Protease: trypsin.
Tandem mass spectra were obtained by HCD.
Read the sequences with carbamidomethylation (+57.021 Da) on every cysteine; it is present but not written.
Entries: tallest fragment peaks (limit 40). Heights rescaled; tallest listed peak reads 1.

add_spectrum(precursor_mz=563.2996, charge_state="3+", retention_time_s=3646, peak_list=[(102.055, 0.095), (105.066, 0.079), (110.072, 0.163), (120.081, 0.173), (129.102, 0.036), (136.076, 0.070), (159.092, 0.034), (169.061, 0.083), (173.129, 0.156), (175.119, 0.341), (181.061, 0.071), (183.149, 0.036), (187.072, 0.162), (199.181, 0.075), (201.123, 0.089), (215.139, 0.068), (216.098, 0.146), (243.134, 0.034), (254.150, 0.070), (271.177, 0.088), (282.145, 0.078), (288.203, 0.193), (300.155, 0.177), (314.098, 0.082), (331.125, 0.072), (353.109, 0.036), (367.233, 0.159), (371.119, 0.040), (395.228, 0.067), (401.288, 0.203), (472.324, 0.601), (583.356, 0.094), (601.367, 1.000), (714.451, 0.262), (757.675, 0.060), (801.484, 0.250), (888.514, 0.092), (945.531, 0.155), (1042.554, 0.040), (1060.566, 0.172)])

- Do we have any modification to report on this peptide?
  Nope.

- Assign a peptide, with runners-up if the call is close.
  EGLISQDGSSLEALLR, 99%

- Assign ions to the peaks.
  102.055 a1, 169.061 b2-H2O, 173.129 internal IS-CO, 175.119 y1, 187.072 b2, 201.123 internal IS, 215.139 internal LE-CO, 216.098 internal SQ, 243.134 internal LE, 271.177 y2-NH3, 282.145 b3-H2O, 288.203 y2, 300.155 b3, 331.125 internal SQD, 395.228 b4-H2O, 401.288 y3, 472.324 y4, 583.356 y5-H2O, 601.367 y5, 714.451 y6, 801.484 y7, 888.514 y8, 945.531 y9, 1042.554 y10-H2O, 1060.566 y10

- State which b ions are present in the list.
  b2 and b3.